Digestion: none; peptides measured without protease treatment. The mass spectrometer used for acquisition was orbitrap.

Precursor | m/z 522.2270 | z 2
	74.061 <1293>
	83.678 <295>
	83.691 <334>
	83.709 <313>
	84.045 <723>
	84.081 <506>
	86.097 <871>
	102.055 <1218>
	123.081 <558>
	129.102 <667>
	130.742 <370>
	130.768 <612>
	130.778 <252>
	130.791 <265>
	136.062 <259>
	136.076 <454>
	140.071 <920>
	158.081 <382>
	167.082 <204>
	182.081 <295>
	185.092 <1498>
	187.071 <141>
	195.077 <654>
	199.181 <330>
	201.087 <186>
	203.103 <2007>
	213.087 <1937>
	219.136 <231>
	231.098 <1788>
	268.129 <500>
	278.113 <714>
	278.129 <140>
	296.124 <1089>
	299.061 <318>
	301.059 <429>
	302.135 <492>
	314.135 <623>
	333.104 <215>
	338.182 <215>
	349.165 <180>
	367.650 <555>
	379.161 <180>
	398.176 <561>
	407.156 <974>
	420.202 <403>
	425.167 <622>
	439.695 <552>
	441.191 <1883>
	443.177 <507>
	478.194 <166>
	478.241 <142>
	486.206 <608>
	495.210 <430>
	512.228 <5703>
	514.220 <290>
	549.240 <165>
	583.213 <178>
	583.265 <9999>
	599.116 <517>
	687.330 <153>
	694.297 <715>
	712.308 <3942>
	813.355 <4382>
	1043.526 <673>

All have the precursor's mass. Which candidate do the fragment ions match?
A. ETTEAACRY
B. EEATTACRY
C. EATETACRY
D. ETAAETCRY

A, which is ETTEAACRY.

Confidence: 0.99
Marked peaks: immonium T (74.061) | immonium E-H2O (84.045) | a1 (102.055) | immonium Y (136.076) | y1 (182.081) | internal-EA (201.087) | a2 (203.103) | b2-H2O (213.087) | b2 (231.098) | internal-TEA (302.135) | b3-H2O (314.135) | y2 (338.182) | y7-H2O²⁺ (398.176) | y3 (441.191) | b4-H2O (443.177) | y4 (512.228) | y5 (583.265) | y6-H2O (694.297) | y6 (712.308) | y7 (813.355)